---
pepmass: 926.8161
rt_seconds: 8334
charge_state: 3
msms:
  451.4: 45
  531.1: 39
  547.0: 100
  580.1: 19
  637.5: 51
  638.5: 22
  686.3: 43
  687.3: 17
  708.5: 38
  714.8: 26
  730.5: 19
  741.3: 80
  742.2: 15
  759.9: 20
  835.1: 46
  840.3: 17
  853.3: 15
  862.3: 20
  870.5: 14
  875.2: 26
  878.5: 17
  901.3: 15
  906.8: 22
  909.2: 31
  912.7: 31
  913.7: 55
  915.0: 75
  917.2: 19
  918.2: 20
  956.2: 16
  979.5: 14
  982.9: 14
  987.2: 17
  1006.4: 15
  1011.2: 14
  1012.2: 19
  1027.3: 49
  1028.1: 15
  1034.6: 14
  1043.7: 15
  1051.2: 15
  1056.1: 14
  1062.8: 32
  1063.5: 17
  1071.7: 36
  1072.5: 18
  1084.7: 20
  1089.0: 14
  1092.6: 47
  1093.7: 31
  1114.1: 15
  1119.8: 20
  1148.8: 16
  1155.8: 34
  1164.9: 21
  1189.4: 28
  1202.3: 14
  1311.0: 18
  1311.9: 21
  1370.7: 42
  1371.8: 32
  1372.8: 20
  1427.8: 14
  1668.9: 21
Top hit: (tmtpro)-LIAQAC(cam)VSIFPDSGHFN(deam)VDNIR
Posterior probability: 60%
Could also be: (tmtpro)-LIAQAC(cam)VSIFPDSGHFNVDN(deam)IR - 15%
Interpreted peaks (top candidate): y7 at 878.5, y12++ at 686.3, y13++ at 759.9, y16++ at 909.2, y19++ at 1089.0, b4 at 730.5, b19++ at 1189.4

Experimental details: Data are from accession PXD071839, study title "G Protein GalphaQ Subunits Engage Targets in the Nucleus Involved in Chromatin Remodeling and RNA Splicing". Organism of origin: Homo sapiens. Experimental condition: strain: HEK293A; material: cells; extract: streptavidin pulldown of biotinylated proteins; multiplexed conditions: Galphaq(Q209L)-TurboID, Galphaq(wild type)-TurboID, TurboID-CaaX control. The digestion used trypsin. Instrument: Orbitrap Fusion; fragmentation: CID. Low-resolution MS/MS; allow 0.5 m/z on fragment masses.